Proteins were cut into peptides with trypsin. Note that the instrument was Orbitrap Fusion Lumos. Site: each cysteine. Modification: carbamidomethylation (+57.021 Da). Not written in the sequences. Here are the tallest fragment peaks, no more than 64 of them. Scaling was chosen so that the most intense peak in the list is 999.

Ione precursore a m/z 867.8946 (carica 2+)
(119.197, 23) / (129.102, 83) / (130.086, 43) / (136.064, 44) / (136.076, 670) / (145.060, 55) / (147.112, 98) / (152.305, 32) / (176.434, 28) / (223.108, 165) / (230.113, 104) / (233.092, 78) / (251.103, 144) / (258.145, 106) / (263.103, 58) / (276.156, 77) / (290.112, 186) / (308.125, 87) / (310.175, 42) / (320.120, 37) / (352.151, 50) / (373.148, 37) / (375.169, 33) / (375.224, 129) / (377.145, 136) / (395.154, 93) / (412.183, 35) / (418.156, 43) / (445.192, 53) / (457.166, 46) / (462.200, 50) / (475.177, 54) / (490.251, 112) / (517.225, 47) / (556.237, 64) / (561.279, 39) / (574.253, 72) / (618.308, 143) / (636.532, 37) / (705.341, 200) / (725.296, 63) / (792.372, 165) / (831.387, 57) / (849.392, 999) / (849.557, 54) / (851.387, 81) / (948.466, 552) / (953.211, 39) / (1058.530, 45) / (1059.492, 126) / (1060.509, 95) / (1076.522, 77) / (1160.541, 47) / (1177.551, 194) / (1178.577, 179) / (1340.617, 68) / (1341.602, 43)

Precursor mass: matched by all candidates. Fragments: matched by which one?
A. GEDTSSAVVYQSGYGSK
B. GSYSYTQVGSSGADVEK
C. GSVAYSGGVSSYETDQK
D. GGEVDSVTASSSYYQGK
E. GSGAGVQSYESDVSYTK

Choose B, GSYSYTQVGSSGADVEK.

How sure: 99%
Explained peaks: 129.102: y1-H2O, 130.086: y1-NH3, 136.076: Imm-Y, 145.060: b2, 147.112: y1, 223.108: internal-SY-CO, 230.113: internal-TQ, 233.092: internal-SY-H2O, 251.103: internal-SY, 258.145: y2-H2O, 276.156: y2, 290.112: b3-H2O, 308.125: b3, 352.151: internal-SYT, 375.224: y3, 377.145: b4-H2O, 395.154: b4, 490.251: y4, 561.279: y5, 618.308: y6, 705.341: y7, 792.372: y8, 831.387: y9-H2O, 849.392: y9, 948.466: y10, 1059.492: y11-NH3, 1076.522: y11, 1160.541: y12-NH3, 1177.551: y12, 1340.617: y13